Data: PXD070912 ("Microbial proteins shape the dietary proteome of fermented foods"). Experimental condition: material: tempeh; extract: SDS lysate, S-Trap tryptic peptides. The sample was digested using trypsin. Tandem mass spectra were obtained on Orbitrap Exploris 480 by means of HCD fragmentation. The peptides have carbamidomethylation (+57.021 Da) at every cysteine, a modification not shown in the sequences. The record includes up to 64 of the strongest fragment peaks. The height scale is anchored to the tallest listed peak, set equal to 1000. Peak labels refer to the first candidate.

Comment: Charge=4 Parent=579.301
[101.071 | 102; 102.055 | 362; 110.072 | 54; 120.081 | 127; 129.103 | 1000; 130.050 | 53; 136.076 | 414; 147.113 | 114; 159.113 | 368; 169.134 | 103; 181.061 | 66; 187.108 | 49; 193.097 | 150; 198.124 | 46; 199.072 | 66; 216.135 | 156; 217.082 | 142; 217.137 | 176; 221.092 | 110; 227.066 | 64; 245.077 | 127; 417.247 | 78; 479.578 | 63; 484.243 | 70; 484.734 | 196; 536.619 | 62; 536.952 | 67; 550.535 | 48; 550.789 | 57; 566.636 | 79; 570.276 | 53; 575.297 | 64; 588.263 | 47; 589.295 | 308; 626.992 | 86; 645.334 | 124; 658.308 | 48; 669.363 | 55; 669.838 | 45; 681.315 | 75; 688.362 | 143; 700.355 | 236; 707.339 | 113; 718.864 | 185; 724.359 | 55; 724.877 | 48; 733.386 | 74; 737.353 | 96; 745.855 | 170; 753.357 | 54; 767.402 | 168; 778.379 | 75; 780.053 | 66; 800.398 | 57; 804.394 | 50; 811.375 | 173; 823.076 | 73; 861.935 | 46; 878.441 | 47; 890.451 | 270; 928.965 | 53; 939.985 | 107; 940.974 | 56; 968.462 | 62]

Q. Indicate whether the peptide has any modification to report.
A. No, none to report.

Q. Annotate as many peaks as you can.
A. y1-H2O (129.103), Imm-Y (136.076), Imm-E (102.055), y6 (589.295), y17²⁺ (890.451), y20³⁺ (700.355), b2 (216.135), y7 (688.362), y1 (147.113), b7 (707.339), y18²⁺ (939.985), Imm-Q (101.071), y18³⁺ (626.992), y4 (417.247), b8 (778.379), y13²⁺ (733.386), y15³⁺ 13C (536.952), y15³⁺ (536.619), y12²⁺ (669.363), y13-NH3²⁺ (724.877), y16²⁺ (861.935), b2-H2O (198.124)

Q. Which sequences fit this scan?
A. SKGYVGDAAQKTKEYVGDAAQK
ID confidence: 99%